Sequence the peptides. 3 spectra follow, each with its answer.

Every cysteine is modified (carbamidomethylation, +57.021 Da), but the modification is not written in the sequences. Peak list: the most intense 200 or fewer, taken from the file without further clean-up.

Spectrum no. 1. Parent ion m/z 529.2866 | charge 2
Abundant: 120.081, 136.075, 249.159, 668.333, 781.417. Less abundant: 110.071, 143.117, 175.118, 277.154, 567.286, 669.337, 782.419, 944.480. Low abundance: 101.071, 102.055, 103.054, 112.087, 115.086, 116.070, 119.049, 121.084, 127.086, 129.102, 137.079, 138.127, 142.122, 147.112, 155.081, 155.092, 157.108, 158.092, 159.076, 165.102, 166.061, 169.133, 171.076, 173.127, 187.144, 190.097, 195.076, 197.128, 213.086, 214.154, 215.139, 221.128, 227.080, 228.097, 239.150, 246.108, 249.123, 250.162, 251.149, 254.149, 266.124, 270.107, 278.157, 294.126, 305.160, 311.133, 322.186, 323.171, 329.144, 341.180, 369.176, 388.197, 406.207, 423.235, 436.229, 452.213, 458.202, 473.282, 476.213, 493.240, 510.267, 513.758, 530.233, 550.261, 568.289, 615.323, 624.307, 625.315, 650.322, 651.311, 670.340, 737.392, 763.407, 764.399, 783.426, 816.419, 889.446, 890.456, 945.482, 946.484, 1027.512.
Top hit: IYITGSTFR 99%
Organism: Rattus norvegicus
Measured neutral mass: 1056.559 Da
Assigned peaks:
175.12	y1
322.19	y2
423.24	y3
510.27	y4
567.29	y5
668.33	y6
781.42	y7
944.48	y8
277.15	b2
157.11	y1-H2O
158.09	y1-NH3
305.16	y2-NH3
406.21	y3-NH3
493.24	y4-NH3
550.26	y5-NH3
650.32	y6-H2O
651.31	y6-NH3
763.41	y7-H2O
249.16	a2
159.08	internal TG
187.14	internal IT-CO
197.13	internal IT-H2O
215.14	internal IT
221.13	internal TF-CO
228.10	internal TGS-H2O
246.11	internal TGS
249.12	internal TF
112.09	imm(R-NH3)
120.08	imm(F)
136.08	imm(Y)
121.08	imm(F) M+1
137.08	imm(Y) M+1
250.16	a2 M+1
278.16	b2 M+1
568.29	y5 M+1
669.34	y6 M+1
670.34	y6 M+2
782.42	y7 M+1
783.43	y7 M+2
945.48	y8 M+1
946.48	y8 M+2

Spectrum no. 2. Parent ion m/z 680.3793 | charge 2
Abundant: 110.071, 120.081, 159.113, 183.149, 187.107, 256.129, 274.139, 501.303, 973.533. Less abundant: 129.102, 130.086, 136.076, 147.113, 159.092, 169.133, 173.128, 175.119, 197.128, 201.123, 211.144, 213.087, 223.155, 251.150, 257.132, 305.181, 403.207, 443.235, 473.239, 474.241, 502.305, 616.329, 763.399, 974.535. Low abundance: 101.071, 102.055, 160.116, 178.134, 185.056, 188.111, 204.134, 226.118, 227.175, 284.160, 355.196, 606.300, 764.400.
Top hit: SVSIPLFDPVSAK 99%
Organism: Rattus norvegicus
Measured neutral mass: 1358.744 Da
Assigned peaks:
147.11	y1
305.18	y3
501.30	y5
616.33	y6
763.40	y7
973.53	y9
187.11	b2
274.14	b3
129.10	y1-H2O
130.09	y1-NH3
201.12	y2-NH3
256.13	b3-H2O
159.11	a2
169.13	internal PV-CO
183.15	internal IP-CO
197.13	internal PV
211.14	internal IP
213.09	internal DP
284.16	internal PVS
355.20	internal PVSA
473.24	internal PLFD
120.08	imm(F)
160.12	a2 M+1
188.11	b2 M+1
257.13	b3-H2O M+1
474.24	internal PLFD M+1
502.31	y5 M+1
764.40	y7 M+1
974.54	y9 M+1

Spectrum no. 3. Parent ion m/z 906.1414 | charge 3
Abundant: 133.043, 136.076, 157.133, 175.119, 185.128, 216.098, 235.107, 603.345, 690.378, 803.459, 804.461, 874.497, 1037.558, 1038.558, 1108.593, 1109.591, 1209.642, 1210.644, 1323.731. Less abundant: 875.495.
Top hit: AIVNTYMSLAACVITAYALSSLVER 90%
Organism: Rattus norvegicus
Measured neutral mass: 2715.402 Da
Assigned peaks:
175.12	y1
603.35	y5
690.38	y6
803.46	y7
874.50	y8
1037.56	y9
1108.59	y10
1209.64	y11
185.13	b2
157.13	a2
216.10	internal NT
235.11	internal AY
133.04	imm(C(cam))
136.08	imm(Y)
804.46	y7 M+1
875.50	y8 M+1
1038.56	y9 M+1
1109.59	y10 M+1
1210.64	y11 M+1

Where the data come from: The sample analysed here came from Rattus norvegicus. Scent marks, urine or clitoral gland extracts diluted in 25 mM ammonium bicarbonate, in-solution trypsin digestion; nanoLC C18 (50 cm) 3-40% acetonitrile gradient, Q Exactive or Q Exactive HF, DDA top-10 HCD, label-free quantification. For digestion, trypsin was used.